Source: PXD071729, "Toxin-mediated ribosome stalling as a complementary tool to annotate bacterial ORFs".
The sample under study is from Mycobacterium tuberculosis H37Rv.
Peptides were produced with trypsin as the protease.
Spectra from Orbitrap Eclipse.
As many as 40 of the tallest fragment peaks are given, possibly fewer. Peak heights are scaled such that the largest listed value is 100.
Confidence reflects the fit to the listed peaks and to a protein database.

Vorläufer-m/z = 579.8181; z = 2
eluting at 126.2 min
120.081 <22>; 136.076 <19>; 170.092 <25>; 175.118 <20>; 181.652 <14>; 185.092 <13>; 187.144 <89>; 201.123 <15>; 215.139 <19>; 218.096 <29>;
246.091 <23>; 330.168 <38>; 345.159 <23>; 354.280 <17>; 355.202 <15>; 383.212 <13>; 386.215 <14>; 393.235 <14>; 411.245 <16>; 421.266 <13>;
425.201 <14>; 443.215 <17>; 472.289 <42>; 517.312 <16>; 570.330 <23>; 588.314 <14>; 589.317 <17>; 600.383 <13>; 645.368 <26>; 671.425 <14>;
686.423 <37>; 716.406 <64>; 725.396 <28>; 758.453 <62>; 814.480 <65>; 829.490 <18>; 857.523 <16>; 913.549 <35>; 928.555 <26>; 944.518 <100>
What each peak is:
y(1) +R	175.12
y(4) +PLS	472.29
y(6) +TI	686.42
y(7) +Q	814.48
y(8) +V	913.55
b(2) +NM	246.09
b(3) +V	345.16
a(2)	218.10
Leading candidate: NMVQTIPLSR (99%)
Modifications: none | Error: -0.9 ppm | Share of listed intensity explained: 25% | Backbone bonds with an ion: 5 of 9 | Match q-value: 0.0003 | Source protein: Uncharacterized oxidoreductase Rv0769 (Rv0769, P9WGQ9) | Location: 202-211
Further peaks fit a co-eluting peptide: QTAVSAAALGLR/2 at m/z 579.33, with y(6) 600.38, y(7) 671.43, y(8) 758.45, y(9) 857.52, y(10) 928.56